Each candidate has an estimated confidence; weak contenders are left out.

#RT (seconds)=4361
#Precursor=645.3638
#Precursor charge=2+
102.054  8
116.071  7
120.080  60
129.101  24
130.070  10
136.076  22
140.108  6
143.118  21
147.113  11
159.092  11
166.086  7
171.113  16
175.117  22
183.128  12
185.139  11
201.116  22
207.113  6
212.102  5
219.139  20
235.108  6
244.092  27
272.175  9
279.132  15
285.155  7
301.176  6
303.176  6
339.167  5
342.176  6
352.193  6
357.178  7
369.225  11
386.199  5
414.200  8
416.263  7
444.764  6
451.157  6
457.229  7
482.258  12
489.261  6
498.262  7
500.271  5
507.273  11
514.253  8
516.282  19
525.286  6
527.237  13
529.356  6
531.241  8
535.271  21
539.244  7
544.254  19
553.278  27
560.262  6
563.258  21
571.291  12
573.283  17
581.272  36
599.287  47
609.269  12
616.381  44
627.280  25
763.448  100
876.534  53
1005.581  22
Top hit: GLNELFSILQR
How sure: 0.99
Other contenders: none
Modifications: none; Elemental formula: C58H96N16O17; Theoretical neutral mass: 1288.7139 Da; Error: -0.7 ppm; Cleavages seen: 9 of 10; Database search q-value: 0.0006; Observed mass: 1288.713 Da; Order not shown by the fragments: G1-L2
Ions assigned: imm F = 120.08, a2 = 143.12, b2 = 171.11, y1 = 175.12, b3 = 285.16, y2 = 303.18, internal LNE-H2O = 339.17, internal LNE = 357.18, b4 = 414.20, y3 = 416.26, y4 = 529.36, y5 = 616.38, y6 = 763.45, y7 = 876.53, y8 = 1005.58

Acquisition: The proteins had been digested by trypsin.